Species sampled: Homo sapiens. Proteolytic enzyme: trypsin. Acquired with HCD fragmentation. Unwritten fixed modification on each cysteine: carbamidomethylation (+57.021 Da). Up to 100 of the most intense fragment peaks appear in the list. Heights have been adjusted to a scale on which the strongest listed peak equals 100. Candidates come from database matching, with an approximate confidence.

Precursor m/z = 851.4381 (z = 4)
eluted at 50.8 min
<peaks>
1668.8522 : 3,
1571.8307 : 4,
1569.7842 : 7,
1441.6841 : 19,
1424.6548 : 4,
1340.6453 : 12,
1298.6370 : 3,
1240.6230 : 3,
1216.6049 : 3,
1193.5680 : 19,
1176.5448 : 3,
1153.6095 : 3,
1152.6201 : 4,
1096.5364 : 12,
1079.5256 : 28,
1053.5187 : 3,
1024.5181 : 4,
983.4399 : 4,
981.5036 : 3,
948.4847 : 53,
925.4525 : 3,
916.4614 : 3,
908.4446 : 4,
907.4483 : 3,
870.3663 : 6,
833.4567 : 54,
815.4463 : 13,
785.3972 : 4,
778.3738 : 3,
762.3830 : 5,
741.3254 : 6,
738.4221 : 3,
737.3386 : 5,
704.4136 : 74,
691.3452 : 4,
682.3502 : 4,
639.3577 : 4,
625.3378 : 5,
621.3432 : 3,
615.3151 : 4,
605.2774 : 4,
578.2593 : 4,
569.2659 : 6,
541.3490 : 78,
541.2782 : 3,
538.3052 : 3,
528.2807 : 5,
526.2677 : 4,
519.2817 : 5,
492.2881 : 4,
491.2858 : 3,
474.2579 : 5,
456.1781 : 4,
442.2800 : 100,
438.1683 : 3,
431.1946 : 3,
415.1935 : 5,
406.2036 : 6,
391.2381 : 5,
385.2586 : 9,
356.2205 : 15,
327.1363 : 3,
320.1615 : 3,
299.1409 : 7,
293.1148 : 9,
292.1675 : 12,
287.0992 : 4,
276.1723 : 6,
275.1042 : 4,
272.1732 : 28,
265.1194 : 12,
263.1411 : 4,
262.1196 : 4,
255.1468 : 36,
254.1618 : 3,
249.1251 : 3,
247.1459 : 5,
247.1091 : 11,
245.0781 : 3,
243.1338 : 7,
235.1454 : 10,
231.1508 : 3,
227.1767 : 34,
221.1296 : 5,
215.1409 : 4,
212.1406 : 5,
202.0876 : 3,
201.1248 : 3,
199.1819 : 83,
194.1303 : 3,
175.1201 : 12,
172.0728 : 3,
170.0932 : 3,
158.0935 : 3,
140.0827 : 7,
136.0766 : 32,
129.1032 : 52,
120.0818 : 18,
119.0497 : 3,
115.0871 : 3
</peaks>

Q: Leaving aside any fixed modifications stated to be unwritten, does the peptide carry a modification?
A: Nope.

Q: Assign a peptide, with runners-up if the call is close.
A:
- LIEYYKNGDLSFKYVKTFNMDEYVGLPR: high

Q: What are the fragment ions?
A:
immonium F: 120.0818
immonium Y: 136.0766
y1-NH3: 158.0935
int. NG: 172.0728
y1: 175.1201
a2: 199.1819
int. LS: 201.1248
int. IE-CO: 215.1409
int. TF-CO: 221.1296
b2: 227.1767
int. YV-CO: 235.1454
int. IE: 243.1338
int. DE: 245.0781
int. TF: 249.1251
y2-H2O: 254.1618
y2-NH3: 255.1468
int. FN: 262.1196
int. YV: 263.1411
int. EY-CO: 265.1194
y2: 272.1732
int. EY-H2O: 275.1042
int. FK: 276.1723
int. NGD: 287.0992
int. YK: 292.1675
int. EY: 293.1148
int. YY-CO: 299.1409
int. YVG: 320.1615
int. YY: 327.1363
b3: 356.2205
y3: 385.2586
int. KYV: 391.2381
int. KNGD: 415.1935
int. EYY-H2O: 438.1683
y4: 442.2800
int. EYY: 456.1781
a4: 491.2858
int. YVKT: 492.2881
b4: 519.2817
int. SFKY: 526.2677
int. FKYV: 538.3052
y5: 541.3490
int. IEYY: 569.2659
b5: 682.3502
y6: 704.4136
y13^2+: 785.3972
y7-H2O: 815.4463
y7: 833.4567
y15^2+: 916.4614
y8: 948.4847
b8: 981.5036
y9: 1079.5256
b9: 1096.5364
b19-H2O^2+: 1153.6095
y10-NH3: 1176.5448
y10: 1193.5680
y11: 1340.6453
y12-NH3: 1424.6548
y12: 1441.6841
y13: 1569.7842
b13: 1571.8307
y14: 1668.8522

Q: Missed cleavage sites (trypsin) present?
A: Cleavage was missed after K6, K13 and K16, for a total of 3.

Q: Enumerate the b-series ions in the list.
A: b2, b3, b4, b5, b8, b9 and b13.

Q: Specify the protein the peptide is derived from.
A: Glucosamine-6-phosphate deaminase 1 (GNPDA1, P46926), residues 52 to 79.